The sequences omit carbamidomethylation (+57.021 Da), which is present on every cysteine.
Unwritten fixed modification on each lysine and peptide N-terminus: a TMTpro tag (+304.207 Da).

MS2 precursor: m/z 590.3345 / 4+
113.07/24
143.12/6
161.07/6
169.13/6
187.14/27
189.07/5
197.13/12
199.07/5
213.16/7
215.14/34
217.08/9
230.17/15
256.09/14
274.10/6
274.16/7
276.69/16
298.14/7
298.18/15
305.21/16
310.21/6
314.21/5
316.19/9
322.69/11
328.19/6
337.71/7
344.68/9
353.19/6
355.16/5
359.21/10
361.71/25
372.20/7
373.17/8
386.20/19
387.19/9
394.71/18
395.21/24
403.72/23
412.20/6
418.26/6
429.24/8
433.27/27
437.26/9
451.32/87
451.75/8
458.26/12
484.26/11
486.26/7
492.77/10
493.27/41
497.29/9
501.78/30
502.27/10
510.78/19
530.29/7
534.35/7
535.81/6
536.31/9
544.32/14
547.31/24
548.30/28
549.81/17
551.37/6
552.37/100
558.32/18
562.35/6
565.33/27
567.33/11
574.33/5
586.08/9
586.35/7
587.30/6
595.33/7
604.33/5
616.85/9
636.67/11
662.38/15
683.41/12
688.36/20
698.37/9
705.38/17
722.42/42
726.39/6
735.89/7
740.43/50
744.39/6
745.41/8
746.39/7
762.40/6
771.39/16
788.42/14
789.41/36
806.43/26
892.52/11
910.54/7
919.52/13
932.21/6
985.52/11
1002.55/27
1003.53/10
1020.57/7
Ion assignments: 451.32 y1+, 552.37 y2+, 276.69 y2++, 683.41 y3+, 740.43 y4+, 910.54 y6+, 433.27 b1+, 548.30 b2+, 705.38 b3+, 353.19 b3++, 806.43 b4+, 403.72 b4++, 919.52 b5+, 1020.57 b6+, 510.78 b6++, 567.33 b7++, 534.35 y2-H2O+, 722.42 y4-H2O+, 361.71 y4-H2O++, 892.52 y6-H2O+, 497.29 y7-H2O++, 604.33 y9-H2O++, 530.29 b2-H2O+, 688.36 b3-NH3+, 344.68 b3-NH3++, 788.42 b4-H2O+, 789.41 b4-NH3+, 394.71 b4-H2O++, 395.21 b4-NH3++, 451.75 b5-NH3++, 1002.55 b6-H2O+, 1003.53 b6-NH3+, 501.78 b6-H2O++, 502.27 b6-NH3++, 558.32 b7-H2O++, 586.08 p-NH3++++, 161.07 internal GM-CO, 187.14 internal TL-CO, 189.07 internal GM, 197.13 internal TL-H2O, 199.07 internal DT-H2O, 213.16 internal IV, 215.14 internal TL, 217.08 internal DT, 256.09 internal DTG-H2O, 274.10 internal DTG, 298.18 internal TLT-H2O, 314.21 internal TIV, 316.19 internal TLT, 328.19 internal IVD, 373.17 internal VDTG, 387.19 internal DTGI, 305.21 whole tag
ID: QDR[Deamidated]TLTIVDTGIGMTK - 90%
Molecular formula: C89[13C]14H178N22[15N]4O33S
Error: -1.4 ppm
Matched intensity: 67%
Bond coverage: 12 of 15
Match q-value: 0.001
Precursor neutral mass: 2357.309 Da
Stretches of unproven order: V8-T10, G11-I12

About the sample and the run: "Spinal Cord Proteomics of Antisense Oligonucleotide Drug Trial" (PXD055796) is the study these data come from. The sample derives from Homo sapiens. Sample conditions: run type: fraction series; material: spinal cord tissue; extract: high-pH reversed-phase peptide fraction; fraction: 87. Digestion was done with trypsin. Instrument: Orbitrap Astral (fragmentation by HCD).